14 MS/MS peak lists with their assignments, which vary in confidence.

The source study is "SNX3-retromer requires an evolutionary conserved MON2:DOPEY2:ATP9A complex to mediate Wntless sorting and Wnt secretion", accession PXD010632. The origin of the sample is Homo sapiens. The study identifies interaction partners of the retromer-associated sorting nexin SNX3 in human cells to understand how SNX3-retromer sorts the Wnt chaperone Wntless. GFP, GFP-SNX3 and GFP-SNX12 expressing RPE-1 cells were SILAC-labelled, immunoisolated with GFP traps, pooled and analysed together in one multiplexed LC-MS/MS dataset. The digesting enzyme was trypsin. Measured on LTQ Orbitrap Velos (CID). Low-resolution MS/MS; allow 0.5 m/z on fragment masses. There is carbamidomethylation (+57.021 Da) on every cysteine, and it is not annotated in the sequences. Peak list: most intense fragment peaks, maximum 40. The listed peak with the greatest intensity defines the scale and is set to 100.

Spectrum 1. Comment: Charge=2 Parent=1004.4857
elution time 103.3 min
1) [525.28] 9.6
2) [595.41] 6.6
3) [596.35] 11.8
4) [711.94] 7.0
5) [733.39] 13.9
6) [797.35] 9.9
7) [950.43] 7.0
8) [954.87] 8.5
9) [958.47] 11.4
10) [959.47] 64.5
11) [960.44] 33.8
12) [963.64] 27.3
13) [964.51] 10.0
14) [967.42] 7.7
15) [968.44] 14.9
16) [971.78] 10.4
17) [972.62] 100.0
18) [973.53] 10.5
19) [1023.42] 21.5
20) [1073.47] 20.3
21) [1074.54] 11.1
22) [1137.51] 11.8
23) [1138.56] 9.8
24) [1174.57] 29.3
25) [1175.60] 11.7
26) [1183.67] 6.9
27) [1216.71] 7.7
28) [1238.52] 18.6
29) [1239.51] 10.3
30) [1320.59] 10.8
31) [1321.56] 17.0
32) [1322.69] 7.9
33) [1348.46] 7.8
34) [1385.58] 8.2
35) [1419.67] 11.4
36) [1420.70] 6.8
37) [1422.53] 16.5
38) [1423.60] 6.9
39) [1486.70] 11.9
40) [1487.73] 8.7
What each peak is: 797.35 (y7), 1023.42 (y9 +PE), 1137.51 (y10 +N), 1238.52 (y11 +T), 1385.58 (y12 +F), 1486.70 (y13 +T), 1348.46 (b12), 1419.67 (b13 +A), 967.42 (b9-18), 968.44 (b9-17), 595.41 (a6), 1183.67 (a11), 1320.59 (a12), 1138.56 (y10 isotope), 1239.51 (y11 isotope), 1420.70 (b13 isotope), 1487.73 (y13 isotope)
Interpretation: GFGFITFTNPEHASVAM(+15.99)R(+10.01)
Est. probability: 90%
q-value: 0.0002
Species: Homo sapiens

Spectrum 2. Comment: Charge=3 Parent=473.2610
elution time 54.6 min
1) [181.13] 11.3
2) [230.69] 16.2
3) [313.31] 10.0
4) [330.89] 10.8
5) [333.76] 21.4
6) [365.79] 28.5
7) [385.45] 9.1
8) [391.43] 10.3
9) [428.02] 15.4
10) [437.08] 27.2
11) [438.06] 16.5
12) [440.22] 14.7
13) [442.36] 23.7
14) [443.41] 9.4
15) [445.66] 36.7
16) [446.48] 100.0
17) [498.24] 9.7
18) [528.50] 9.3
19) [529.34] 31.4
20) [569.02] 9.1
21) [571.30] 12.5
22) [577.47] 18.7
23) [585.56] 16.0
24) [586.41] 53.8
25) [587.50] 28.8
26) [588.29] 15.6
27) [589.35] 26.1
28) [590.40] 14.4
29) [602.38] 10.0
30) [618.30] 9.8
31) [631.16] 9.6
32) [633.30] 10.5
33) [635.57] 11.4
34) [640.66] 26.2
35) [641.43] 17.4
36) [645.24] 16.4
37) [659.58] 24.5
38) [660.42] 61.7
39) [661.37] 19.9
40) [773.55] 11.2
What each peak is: 181.13 (y1 +R(+6.02)), 313.31 (y2 +K(+4.03)), 230.69 (y3^2+ +F), 589.35 (y4 +E), 660.42 (y5 +A), 330.89 (y5^2+), 773.55 (y6 +I), 529.34 (y8^2+ +HF), 586.41 (y9^2+ +N), 391.43 (y9^3+), 498.24 (b4), 645.24 (b5 +F), 442.36 (y3-18), 571.30 (y4-18), 443.41 (y3-18 isotope), 661.37 (y5 isotope)
Interpretation: M(+15.99)VNHFIAEFK(+4.03)R(+6.02)
Est. probability: 99%
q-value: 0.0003
Species: Homo sapiens

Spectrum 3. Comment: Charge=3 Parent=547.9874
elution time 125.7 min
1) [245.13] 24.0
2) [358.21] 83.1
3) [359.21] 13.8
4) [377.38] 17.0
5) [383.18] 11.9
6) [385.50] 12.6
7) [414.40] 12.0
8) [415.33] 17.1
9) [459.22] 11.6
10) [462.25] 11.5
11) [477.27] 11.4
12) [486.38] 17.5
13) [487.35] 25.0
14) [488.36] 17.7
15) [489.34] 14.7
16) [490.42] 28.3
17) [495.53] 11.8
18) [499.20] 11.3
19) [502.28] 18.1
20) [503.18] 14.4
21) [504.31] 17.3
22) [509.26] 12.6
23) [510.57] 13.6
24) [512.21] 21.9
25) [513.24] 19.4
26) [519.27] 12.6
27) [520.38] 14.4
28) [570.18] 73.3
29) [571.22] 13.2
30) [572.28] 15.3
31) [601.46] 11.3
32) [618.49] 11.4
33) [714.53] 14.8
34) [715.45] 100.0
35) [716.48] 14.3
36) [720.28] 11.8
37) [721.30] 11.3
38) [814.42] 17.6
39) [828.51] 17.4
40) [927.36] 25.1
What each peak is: 377.38 (y3 +VPR(+6.02)), 490.42 (y4 +L), 618.49 (y5 +Q), 715.45 (y6 +P), 828.51 (y7 +L), 572.28 (y10^2+ +APF), 499.20 (b5), 570.18 (b6 +A), 814.42 (b8 +PF), 927.36 (b9 +L), 601.46 (y5-17), 358.21 (y6^2+ or a4), 571.22 (b6 isotope), 716.48 (y6 isotope)
Interpretation: AGEQLAPFLPQLVPR(+6.02)
Est. probability: 99%
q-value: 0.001
Species: Homo sapiens

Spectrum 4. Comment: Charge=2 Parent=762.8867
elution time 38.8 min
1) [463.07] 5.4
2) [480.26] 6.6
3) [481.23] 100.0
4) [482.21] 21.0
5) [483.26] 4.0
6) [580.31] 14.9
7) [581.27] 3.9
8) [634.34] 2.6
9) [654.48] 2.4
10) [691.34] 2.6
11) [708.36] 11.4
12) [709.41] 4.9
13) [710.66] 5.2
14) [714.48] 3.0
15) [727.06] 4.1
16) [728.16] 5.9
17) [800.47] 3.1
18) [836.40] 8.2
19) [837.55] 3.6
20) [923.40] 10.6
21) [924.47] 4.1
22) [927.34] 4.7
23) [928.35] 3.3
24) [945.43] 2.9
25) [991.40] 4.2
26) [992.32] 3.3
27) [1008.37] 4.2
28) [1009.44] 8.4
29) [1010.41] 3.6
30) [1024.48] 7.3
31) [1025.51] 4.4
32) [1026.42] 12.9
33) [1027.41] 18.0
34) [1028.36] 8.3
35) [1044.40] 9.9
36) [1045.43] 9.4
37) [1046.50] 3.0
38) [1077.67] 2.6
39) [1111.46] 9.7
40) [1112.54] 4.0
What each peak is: 481.23 (y4), 580.31 (y5 +V), 708.36 (y6 +Q), 836.40 (y7 +Q), 923.40 (y8 +S), 1024.48 (y9 +T), 1111.46 (y10 +S), 945.43 (b9), 1044.40 (b10 +V), 691.34 (y6-17), 927.34 (b9-18), 1026.42 (b10-18), 1027.41 (b10-17), 482.21 (y4 isotope), 581.27 (y5 isotope), 709.41 (y6 isotope), 837.55 (y7 isotope), 924.47 (y8 isotope), 1025.51 (y9 isotope), 1028.36 (b10-17 isotope), 1112.54 (y10 isotope)
Interpretation: ENGLSTSQQVPAQR(+10.01)
Est. probability: 99%
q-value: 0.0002
Species: Homo sapiens

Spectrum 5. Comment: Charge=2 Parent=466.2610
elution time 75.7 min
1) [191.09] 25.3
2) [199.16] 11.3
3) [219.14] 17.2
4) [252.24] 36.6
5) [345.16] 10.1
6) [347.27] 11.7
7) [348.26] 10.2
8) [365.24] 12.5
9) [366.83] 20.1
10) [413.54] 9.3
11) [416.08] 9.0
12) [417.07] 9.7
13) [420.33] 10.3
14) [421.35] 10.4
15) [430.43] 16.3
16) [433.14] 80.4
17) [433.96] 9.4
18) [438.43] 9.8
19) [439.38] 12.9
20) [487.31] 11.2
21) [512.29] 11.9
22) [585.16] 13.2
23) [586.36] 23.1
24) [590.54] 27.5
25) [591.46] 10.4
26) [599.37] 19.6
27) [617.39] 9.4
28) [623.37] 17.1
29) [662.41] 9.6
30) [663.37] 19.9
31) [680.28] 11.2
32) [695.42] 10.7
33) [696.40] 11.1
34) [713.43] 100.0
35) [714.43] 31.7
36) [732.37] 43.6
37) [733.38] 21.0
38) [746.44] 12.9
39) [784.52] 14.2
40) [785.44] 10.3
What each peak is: 252.24 (y2 +PK(+8.01)), 365.24 (y3 +I), 512.29 (y4 +F), 599.37 (y5 +S), 713.43 (y6 +N), 784.52 (y7 +A), 219.14 (b2 +FA), 420.33 (b4 +NS), 680.28 (b6 +FI), 347.27 (y3-18), 695.42 (y6-18), 696.40 (y6-17), 662.41 (b6-18), 663.37 (b6-17), 191.09 (a2), 714.43 (y6 isotope)
Interpretation: FANSFIPK(+8.01)
Est. probability: 99%
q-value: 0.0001
Species: Homo sapiens

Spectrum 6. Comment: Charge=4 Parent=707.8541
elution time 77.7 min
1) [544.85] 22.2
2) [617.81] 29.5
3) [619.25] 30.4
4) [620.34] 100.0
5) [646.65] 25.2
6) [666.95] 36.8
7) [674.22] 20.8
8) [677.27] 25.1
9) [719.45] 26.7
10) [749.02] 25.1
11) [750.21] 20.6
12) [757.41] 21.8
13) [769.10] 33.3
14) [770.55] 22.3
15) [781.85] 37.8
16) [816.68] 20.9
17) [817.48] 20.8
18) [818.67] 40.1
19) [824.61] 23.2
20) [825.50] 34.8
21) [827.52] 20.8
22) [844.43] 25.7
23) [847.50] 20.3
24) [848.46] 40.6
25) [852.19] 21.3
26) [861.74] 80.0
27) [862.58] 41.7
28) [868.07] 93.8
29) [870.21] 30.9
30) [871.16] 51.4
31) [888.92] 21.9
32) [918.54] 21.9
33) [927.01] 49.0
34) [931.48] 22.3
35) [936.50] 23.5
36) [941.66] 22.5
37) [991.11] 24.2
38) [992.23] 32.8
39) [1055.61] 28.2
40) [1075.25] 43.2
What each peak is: 620.34 (y5), 719.45 (y6 +V), 848.46 (y7 +E), 1075.25 (y19^2+), 781.85 (y21^3+ +GH), 868.07 (y23^3+ +EE), 870.21 (b16^2+), 927.01 (b17^2+ +L), 991.11 (b18^2+ +Q), 1055.61 (b19^2+ +E), 666.95 (y11^2+ or b13^2+)
Interpretation: NLEEGHSSTVAAHYNELQEVGLEK(+8.01)R(+10.01)
Est. probability: 99%
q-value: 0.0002
Species: Homo sapiens

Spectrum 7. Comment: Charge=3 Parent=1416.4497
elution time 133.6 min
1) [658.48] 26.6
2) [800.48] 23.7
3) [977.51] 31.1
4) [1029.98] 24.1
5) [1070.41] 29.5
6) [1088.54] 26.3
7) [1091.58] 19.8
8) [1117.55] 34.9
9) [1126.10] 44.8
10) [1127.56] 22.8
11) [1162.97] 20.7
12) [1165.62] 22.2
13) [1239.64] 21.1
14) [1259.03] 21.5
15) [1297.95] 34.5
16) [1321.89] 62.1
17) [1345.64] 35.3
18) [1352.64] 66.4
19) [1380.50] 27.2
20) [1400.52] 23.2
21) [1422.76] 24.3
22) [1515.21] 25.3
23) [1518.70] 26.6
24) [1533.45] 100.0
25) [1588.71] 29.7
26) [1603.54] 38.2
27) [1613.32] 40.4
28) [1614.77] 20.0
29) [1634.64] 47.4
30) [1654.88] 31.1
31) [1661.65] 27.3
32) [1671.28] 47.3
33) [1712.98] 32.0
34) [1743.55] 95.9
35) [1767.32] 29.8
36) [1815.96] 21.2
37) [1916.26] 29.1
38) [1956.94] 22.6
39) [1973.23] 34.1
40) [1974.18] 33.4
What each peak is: none made
Interpretation: no peptide assigned

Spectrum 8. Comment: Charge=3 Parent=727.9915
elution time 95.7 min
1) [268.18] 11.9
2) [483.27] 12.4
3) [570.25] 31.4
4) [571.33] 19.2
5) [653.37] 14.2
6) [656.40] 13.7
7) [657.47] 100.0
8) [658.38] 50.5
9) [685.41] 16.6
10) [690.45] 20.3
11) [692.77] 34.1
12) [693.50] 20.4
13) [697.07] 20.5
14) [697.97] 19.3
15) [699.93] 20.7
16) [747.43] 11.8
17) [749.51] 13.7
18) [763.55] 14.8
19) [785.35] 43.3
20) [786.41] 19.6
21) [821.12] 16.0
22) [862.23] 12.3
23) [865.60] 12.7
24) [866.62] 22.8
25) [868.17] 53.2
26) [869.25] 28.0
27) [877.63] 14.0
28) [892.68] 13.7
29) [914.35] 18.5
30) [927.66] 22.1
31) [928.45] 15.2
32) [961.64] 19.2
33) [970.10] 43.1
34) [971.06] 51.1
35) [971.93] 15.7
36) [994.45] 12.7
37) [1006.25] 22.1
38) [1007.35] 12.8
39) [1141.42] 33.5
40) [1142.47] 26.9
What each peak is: 483.27 (y4), 570.25 (y5 +S), 785.35 (y8 +GAS), 914.35 (y9 +E), 868.17 (b7), 763.55 (b14^2+), 971.06 (b18^2+), 690.45 (b12-18^2+), 657.47 (y6 or y13^2+), 786.41 (y8 isotope), 869.25 (b7 isotope)
Interpretation: YDHGTFFPMGDEGASSQIGR(+10.01)
Est. probability: 90%
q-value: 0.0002
Species: Homo sapiens

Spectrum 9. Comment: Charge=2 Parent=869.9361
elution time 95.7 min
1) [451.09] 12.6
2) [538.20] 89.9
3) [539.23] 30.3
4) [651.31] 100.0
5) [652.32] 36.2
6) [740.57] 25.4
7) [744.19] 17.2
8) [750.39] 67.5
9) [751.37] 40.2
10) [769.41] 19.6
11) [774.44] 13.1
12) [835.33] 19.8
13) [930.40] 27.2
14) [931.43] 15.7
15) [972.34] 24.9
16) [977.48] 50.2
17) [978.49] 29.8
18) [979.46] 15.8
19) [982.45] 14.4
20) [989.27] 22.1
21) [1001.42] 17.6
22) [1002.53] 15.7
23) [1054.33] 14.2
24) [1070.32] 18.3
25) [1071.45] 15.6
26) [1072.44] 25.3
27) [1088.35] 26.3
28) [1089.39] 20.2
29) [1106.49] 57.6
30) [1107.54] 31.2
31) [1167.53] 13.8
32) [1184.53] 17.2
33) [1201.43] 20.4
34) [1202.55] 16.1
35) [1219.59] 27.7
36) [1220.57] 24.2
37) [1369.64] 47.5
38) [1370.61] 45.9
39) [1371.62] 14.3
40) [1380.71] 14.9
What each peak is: 451.09 (y4), 538.20 (y5 +S), 651.31 (y6 +I), 750.39 (y7 +V), 977.48 (y9 +NL), 1106.49 (y10 +E), 1219.59 (y11 +L), 989.27 (b9), 1088.35 (b10 +V), 1201.43 (b11 +I), 744.19 (b7-18), 972.34 (b9-17), 1070.32 (b10-18), 1184.53 (b11-17), 539.23 (y5 isotope), 652.32 (y6 isotope), 751.37 (y7 isotope), 978.49 (y9 isotope), 1071.45 (b10-18 isotope), 1089.39 (b10 isotope), 1107.54 (y10 isotope), 1220.57 (y11 isotope)
Interpretation: SGTNCLENLVISNGEK(+4.03)
Est. probability: 90%
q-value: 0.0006
Species: Homo sapiens

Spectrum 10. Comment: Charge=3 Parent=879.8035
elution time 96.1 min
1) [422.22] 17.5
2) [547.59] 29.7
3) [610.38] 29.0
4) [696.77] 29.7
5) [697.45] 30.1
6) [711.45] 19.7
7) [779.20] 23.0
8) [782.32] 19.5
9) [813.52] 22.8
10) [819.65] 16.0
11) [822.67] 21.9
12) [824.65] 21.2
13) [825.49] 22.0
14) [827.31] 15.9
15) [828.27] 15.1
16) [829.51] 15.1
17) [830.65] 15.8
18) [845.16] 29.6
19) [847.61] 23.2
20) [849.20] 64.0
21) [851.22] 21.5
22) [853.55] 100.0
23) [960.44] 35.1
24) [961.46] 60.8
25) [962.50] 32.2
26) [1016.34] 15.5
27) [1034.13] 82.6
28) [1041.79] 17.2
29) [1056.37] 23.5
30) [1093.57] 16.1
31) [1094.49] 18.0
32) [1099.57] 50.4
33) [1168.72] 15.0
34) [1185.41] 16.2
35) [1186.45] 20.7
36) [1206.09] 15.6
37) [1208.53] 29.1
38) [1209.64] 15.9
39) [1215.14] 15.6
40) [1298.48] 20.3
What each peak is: 1099.57 (y11), 1186.45 (y12 +S), 822.67 (y16^2+), 1094.49 (y22^2+), 845.16 (b10), 1298.48 (y13-17), 813.52 (y16-18^2+), 827.31 (b10-18)
Interpretation: M(+15.99)AAGTAAALAFLSQESRTRAGGVGGLR isolated at M+2
Est. probability: 45%

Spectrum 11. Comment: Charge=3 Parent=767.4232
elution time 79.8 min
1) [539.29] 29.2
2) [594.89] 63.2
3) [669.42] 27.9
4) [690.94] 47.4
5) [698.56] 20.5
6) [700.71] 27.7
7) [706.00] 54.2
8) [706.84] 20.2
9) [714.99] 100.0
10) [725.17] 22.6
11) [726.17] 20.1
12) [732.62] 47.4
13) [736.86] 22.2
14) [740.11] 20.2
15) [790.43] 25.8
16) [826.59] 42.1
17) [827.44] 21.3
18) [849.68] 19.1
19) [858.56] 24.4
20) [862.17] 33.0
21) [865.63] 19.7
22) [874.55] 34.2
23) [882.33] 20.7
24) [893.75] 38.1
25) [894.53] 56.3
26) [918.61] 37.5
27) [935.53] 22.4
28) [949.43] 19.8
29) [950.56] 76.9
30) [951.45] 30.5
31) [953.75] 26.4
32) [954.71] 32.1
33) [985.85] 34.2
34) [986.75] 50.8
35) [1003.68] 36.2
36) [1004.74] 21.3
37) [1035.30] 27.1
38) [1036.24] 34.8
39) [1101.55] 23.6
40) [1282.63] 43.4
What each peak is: 539.29 (y5), 1101.55 (y10), 594.89 (y11^2+ +S), 790.43 (y14^2+ +DM(+15.99)E), 858.56 (y15^2+ +K(+8.01)), 893.75 (y16^2+ +A), 950.56 (y17^2+ +L), 985.85 (y18^2+ +A), 849.68 (y15-18^2+)
Interpretation: TEVALAK(+8.01)DM(+15.99)ESPTK(+8.01)LDVTLAK(+8.01)
Est. probability: 99%
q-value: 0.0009
Species: Homo sapiens

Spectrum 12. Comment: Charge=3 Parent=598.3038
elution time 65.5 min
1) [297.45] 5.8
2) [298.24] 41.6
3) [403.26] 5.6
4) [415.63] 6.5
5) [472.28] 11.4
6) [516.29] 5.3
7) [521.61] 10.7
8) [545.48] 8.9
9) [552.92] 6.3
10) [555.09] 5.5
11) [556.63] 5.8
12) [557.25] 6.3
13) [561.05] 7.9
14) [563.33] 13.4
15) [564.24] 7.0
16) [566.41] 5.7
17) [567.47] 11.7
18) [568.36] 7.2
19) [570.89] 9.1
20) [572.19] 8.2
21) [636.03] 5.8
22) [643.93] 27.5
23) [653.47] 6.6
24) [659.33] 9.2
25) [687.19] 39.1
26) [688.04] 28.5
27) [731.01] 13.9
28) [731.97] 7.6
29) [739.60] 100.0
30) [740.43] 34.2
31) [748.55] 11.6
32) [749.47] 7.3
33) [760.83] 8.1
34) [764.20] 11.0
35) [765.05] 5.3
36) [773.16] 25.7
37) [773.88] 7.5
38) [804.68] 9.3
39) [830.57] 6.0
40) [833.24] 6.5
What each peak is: 298.24 (y2 +LR(+10.01)), 830.57 (y7), 472.28 (y8^2+ +I), 643.93 (y11^2+ +EDV), 687.19 (y12^2+ +S), 760.83 (y13^2+ +F), 804.68 (y14^2+ +S), 748.55 (b14^2+), 403.26 (b4-17), 739.60 (b14-18^2+)
Interpretation: QGSFSEDVISHK(+8.01)GDLR(+10.01)
Est. probability: 99%
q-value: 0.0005
Species: Homo sapiens

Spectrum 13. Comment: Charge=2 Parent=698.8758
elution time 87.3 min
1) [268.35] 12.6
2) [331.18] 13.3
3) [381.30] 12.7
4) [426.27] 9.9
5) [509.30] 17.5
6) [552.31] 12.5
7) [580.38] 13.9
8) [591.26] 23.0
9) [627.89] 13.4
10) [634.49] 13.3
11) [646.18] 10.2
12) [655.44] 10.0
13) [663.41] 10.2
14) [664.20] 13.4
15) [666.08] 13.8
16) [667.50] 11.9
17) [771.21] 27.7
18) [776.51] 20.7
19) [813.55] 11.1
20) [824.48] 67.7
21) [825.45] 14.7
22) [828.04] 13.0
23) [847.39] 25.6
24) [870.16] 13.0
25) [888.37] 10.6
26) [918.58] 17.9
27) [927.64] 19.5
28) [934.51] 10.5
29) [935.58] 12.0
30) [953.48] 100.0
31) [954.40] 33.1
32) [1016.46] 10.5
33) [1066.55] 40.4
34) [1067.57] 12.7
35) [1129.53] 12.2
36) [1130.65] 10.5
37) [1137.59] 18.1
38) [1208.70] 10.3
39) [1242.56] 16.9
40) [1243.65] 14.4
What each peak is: 381.30 (y3 +ILK(+8.01)), 509.30 (y4 +Q), 580.38 (y5 +A), 824.48 (y7 +ED), 953.48 (y8 +E), 1066.55 (y9 +L), 1137.59 (y10 +A), 1208.70 (y11 +A), 655.44 (y12^2+ +T), 331.18 (b4), 888.37 (b9), 1016.46 (b10 +Q), 1129.53 (b11 +I), 1242.56 (b12 +L), 426.27 (b5-18), 825.45 (y7 isotope), 954.40 (y8 isotope), 1067.57 (y9 isotope), 1130.65 (b11 isotope), 1243.65 (b12 isotope)
Interpretation: STAALEEDAQILK(+8.01)
Est. probability: 99%
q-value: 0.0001

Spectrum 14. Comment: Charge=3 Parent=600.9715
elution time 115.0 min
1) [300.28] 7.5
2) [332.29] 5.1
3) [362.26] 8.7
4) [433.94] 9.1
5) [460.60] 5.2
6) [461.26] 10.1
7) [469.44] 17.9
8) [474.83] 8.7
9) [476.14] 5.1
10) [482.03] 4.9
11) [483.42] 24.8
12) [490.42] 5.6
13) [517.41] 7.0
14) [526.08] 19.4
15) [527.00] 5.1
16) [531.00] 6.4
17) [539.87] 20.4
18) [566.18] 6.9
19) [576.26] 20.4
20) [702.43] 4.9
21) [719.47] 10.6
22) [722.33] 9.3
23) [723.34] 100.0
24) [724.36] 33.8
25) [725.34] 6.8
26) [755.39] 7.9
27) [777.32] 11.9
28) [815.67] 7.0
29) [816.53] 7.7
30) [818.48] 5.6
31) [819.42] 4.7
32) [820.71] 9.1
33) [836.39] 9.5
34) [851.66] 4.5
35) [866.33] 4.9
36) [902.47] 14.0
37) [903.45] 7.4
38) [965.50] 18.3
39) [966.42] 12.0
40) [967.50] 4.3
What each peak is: 332.29 (y2 +FR(+10.01)), 461.26 (y3 +E), 576.26 (y4 +D), 723.34 (y5 +F), 362.26 (y5^2+), 836.39 (y6 +I), 851.66 (y14^2+), 300.28 (b3 +VAE), 965.50 (b9), 539.87 (b10^2+ +I), 483.42 (b9^2+ or y7-18^2+), 724.36 (y5 isotope), 966.42 (b9 isotope)
Interpretation: VAEAHVPNFIFDEFR(+10.01)
Est. probability: 99%
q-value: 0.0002
Species: Homo sapiens